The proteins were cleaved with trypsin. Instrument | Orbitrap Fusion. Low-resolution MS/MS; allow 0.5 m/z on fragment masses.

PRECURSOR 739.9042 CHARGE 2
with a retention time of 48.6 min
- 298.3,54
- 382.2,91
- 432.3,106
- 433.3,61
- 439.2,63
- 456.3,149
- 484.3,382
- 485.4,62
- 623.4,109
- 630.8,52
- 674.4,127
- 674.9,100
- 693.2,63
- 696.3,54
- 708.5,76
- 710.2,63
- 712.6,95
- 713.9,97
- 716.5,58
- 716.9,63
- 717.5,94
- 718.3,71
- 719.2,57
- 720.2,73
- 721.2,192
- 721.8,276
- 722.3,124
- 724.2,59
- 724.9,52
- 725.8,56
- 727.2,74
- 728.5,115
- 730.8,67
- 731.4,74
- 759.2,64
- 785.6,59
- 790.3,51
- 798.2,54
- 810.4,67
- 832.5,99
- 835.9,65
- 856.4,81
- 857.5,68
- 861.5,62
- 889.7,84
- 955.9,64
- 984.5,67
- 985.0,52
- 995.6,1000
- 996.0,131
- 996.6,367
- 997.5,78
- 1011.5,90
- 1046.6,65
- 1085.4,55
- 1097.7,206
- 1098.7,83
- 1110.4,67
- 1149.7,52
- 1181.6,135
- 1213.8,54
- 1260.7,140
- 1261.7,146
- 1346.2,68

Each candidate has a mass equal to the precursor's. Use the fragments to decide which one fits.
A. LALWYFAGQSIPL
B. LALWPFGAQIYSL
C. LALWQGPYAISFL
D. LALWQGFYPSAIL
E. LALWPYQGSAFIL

Option: B; peptide: LALWPFGAQIYSL.

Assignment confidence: 99%
Peak labels: y3 (382.2), y5 (623.4), y9 (995.6), y10 (1181.6), b3 (298.3), b4 (484.3), b6 (728.5), b7 (785.6), b8 (856.4), b9 (984.5), b10 (1097.7), b11 (1260.7), a4 (456.3), b4 isotope (485.4), b10 isotope (1098.7)